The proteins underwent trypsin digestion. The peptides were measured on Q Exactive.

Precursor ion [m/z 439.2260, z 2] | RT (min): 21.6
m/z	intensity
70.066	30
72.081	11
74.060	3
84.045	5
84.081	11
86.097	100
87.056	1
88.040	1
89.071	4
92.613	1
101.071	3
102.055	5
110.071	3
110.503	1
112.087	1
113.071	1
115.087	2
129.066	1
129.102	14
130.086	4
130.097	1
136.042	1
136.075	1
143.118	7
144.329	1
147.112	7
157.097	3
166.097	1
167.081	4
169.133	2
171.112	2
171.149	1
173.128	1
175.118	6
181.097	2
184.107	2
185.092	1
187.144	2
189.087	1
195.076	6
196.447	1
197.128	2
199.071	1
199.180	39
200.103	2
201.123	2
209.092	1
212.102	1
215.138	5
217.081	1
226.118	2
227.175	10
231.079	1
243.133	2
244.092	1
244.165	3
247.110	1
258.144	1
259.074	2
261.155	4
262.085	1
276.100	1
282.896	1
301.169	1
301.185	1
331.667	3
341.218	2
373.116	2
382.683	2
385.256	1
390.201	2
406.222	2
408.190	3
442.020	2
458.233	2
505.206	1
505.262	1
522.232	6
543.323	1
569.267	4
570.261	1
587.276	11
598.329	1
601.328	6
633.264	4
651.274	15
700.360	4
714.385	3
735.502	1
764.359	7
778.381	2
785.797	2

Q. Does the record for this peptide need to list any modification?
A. Yes, this peptide carries oxidation on M5.

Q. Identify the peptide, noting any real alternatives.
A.
1. LLENM[Oxidation]NK	0.99

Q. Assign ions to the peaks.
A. 86.097: imm(L/I), 199.180: a2+, 651.274: y5+, 129.102: y1-H2O+, 84.081: imm(K-NH3), 587.276: y5-CH4SO+, 227.175: b2+, 147.112: y1+, 764.359: y6+, 522.232: y4+, 84.045: imm(E-H2O), 102.055: imm(E), 215.138: LE-CO internal, 700.360: y6-CH4SO+, 633.264: y5-H2O+, 261.155: y2+, 130.086: y1-NH3+, 408.190: y3+, 382.683: y6++, 458.233: y4-CH4SO+, 243.133: LE internal, 244.092: EN internal, 87.056: imm(N), 262.085: NM[Oxidation] internal, 505.206: y4-NH3+